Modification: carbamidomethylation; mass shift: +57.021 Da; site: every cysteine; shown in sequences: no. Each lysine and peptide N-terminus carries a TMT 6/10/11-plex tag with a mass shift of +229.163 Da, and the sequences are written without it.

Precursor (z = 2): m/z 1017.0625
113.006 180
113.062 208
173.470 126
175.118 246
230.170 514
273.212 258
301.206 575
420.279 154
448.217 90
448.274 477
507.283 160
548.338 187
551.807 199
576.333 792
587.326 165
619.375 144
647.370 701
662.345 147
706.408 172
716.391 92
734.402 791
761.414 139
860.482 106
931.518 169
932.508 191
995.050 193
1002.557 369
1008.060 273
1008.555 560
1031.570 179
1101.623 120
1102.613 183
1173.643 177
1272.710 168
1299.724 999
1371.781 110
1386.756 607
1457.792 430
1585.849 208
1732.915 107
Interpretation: AFQASPTVAAVVLTGSER 99%
Modified residues: only the fixed ones | Chemical formula: C87[13C]4H150N23[15N]O28 | Theoretical neutral mass: 2032.1156 Da | Cleavages seen: 13 of 17 | Protein: Probable enoyl-CoA hydratase, mitochondrial (CTHT_0070770, G0SFG9) | Position in protein: 75-92 | Species: Chaetomium thermophilum | Observed mass: 2032.110 Da
Ion assignments: [(175.118, "y1"), (448.217, "y4"), (662.345, "y6"), (761.414, "y7"), (860.482, "y8"), (931.518, "y9"), (1002.557, "y10"), (1101.623, "y11"), (1299.724, "y13"), (1386.756, "y14"), (1457.792, "y15"), (1585.849, "y16"), (1732.915, "y17"), (301.206, "b1"), (448.274, "b2"), (576.333, "b3"), (647.370, "b4"), (734.402, "b5"), (932.508, "b7"), (1031.570, "b8"), (1102.613, "b9"), (1173.643, "b10"), (1272.710, "b11"), (1371.781, "b12"), (716.391, "b5-18"), (273.212, "a1"), (420.279, "a2"), (548.338, "a3"), (619.375, "a4"), (706.408, "a5"), (1008.060, "precursor-18(2+)"), (1008.555, "precursor-17(2+)"), (230.170, "tag ion")]

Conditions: The material is from Thermochaetoides thermophila. Digestion protease: trypsin. How were the spectra acquired? On Q Exactive Plus, using HCD.